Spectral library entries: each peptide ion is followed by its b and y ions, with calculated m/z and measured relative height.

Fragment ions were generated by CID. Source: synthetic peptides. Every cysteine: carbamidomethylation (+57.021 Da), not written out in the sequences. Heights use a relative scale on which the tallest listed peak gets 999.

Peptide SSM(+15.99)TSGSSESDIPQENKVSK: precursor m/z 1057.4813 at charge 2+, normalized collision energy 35
575.351 47 y5
704.394 31 y6
774.381 16 y14++
802.892 16 y15++
846.408 47 y16++
870.315 31 b9
896.932 62 y17++
929.505 999 y8
940.913 31 b18++
957.347 16 b10
970.449 31 y18++
984.429 31 b19++
1013.965 47 y19++
1042.589 343 y9
1072.374 94 b11
1157.616 47 y10
1185.458 172 b12
1244.648 140 y11
1373.691 47 y12
1460.723 62 y13
1539.612 16 b15
1547.755 31 y14
1604.776 47 y15
1691.808 16 y16
1880.818 31 b18

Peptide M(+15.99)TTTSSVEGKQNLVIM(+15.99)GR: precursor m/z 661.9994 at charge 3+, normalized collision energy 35
232.140 24 y2
249.090 97 b2
350.138 24 b3
379.176 97 y3
451.186 49 b4
473.761 122 y8++
492.260 560 y4
519.742 49 b10++
538.218 97 b5
566.319 244 y10++
583.772 122 b11++
591.328 731 y5
625.250 171 b6
630.840 341 y11++
640.793 999 b12++
680.374 268 y12++
697.335 439 b13++
704.412 146 y6
724.318 244 b7
746.869 244 b14++
767.406 390 y14++
803.411 73 b15++
818.455 926 y7
853.361 97 b8
868.454 853 y16++
876.929 24 b16++
905.440 49 b17++
910.382 97 b9
918.978 219 y17++
946.514 49 y8
1038.477 24 b10

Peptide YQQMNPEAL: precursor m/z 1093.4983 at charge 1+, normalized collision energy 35
420.188 60 b3
429.234 130 y4
543.277 150 y5
551.228 50 b4
665.271 529 b5
674.318 50 y6
762.324 30 b6
802.376 120 y7
891.367 210 b7
930.435 10 y8
962.404 999 b8

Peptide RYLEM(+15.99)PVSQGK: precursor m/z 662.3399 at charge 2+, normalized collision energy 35
419.225 666 y4
562.298 666 b4
615.346 666 y6
709.334 833 b5
762.381 333 y7
905.455 999 b7
992.487 333 b8
1120.546 500 b9
1177.567 166 b10